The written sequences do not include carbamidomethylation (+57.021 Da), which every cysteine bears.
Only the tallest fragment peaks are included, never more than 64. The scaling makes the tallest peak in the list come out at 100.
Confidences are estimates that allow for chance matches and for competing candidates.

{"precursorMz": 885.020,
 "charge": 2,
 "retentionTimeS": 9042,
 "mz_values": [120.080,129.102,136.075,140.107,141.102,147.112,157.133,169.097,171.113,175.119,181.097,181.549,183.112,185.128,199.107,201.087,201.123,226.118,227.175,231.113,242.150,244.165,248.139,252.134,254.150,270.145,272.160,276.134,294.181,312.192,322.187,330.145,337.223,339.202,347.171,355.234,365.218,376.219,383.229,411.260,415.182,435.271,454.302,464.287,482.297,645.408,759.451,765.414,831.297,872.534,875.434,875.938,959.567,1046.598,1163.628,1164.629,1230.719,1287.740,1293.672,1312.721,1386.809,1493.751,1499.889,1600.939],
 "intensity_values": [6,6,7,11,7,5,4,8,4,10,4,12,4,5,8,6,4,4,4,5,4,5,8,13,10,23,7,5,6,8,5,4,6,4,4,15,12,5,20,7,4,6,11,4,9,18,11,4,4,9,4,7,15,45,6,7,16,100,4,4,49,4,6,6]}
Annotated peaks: 120.080 [imm F]; 141.102 [a2]; 169.097 [b2]; 171.113 [internal PT-28]; 175.119 [y1]; 181.097 [internal PT-18]; 183.112 [internal SL-18]; 199.107 [internal PT]; 201.123 [internal SL]; 227.175 [internal IL]; 242.150 [a3]; 244.165 [internal K[Propionyl]S-28]; 252.134 [b3-18]; 254.150 [internal K[Propionyl]S-18]; 270.145 [b3]; 272.160 [internal K[Propionyl]S]; 294.181 [internal PTI-18]; 312.192 [internal PTI]; 322.187 [y2]; 355.234 [a4]; 365.218 [b4-18]; 383.229 [b4]; 411.260 [internal PTIV]; 435.271 [y3]; 454.302 [a5]; 464.287 [b5-18]; 482.297 [b5]; 645.408 [y5]; 759.451 [y6]; 872.534 [y7]; 959.567 [y8]; 1046.598 [y9]; 1230.719 [y10]; 1287.740 [y11]; 1386.809 [y12]; 1499.889 [y13]; 1600.939 [y14]
Leading candidate: APTIVGK[Propionyl]SSLNPILFR (0.90)
Elemental formula: C82H137N21O22 | Bonds covered: 13 of 15 | Protein: Dolichyl-diphosphooligosaccharide--protein glycosyltransferase 48 kDa subunit (DDOST, P39656) | Protein positions: 183-198 | Taxon: Homo sapiens | Precursor neutral mass: 1768.025 Da | Residues the ladder does not order: A1-P2, P12-I13

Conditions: The study covers Escherichia coli and Homo sapiens. Sample details: strain: A549; material: cells; treatment: 4% formaldehyde fixation; dose: 1 mM labeling reagent; time: 30 min labeling; medium: Ham's F-12K with 10% FBS. Proteolysis: trypsin. MS/MS on Orbitrap Eclipse, fragmentation by HCD.